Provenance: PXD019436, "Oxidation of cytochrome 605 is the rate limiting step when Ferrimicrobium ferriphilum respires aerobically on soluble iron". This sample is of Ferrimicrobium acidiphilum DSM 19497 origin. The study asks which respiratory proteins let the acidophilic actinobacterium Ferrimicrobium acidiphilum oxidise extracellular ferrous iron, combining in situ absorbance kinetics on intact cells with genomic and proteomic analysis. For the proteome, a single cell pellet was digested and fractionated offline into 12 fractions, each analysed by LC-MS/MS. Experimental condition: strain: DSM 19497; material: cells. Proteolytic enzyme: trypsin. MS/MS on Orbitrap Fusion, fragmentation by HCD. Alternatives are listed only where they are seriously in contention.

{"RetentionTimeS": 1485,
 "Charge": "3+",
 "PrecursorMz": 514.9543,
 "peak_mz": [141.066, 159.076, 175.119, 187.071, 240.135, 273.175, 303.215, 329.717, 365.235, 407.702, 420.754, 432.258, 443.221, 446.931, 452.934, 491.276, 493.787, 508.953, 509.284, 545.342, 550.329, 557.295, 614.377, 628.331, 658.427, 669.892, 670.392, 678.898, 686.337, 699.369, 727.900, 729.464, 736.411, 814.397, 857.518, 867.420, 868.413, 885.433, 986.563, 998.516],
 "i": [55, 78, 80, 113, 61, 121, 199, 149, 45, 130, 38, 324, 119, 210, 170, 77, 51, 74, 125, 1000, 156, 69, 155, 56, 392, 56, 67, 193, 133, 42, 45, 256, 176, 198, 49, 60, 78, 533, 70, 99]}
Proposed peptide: ADEKIEQAIIEKR
Confidence in the match: confident, 99%
Competing matches: none
Modified residues: none; Formula: C66H115N19O23; Calculated monoisotopic mass: 1541.8413 Da; Mass error: -0.2 ppm; Cleavages seen: 12 of 12; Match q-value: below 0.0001; From protein: Elongation factor P (efp, A0A0D8FR86); Neutral mass: 1541.841 Da; Stretches of unproven order: none
Peak identities:
* 175.119 = y1
* 303.215 = y2
* 432.258 = y3
* 545.342 = y4
* 273.175 = y4(2+)
* 658.427 = y5
* 329.717 = y5(2+)
* 729.464 = y6
* 365.235 = y6(2+)
* 857.518 = y7
* 986.563 = y8
* 493.787 = y8(2+)
* 550.329 = y9(2+)
* 614.377 = y10(2+)
* 678.898 = y11(2+)
* 452.934 = y11(3+)
* 736.411 = y12(2+)
* 491.276 = y12(3+)
* 187.071 = b2
* 557.295 = b5
* 686.337 = b6
* 814.397 = b7
* 407.702 = b7(2+)
* 885.433 = b8
* 443.221 = b8(2+)
* 998.516 = b9
* 420.754 = y7-NH3(2+)
* 669.892 = y11-H2O(2+)
* 727.900 = y12-NH3(2+)
* 867.420 = b8-H2O
* 868.413 = b8-NH3
* 159.076 = a2
* 508.953 = parent-H2O(3+)
* 509.284 = parent-NH3(3+)
* 670.392 = y11-H2O(2+) isotope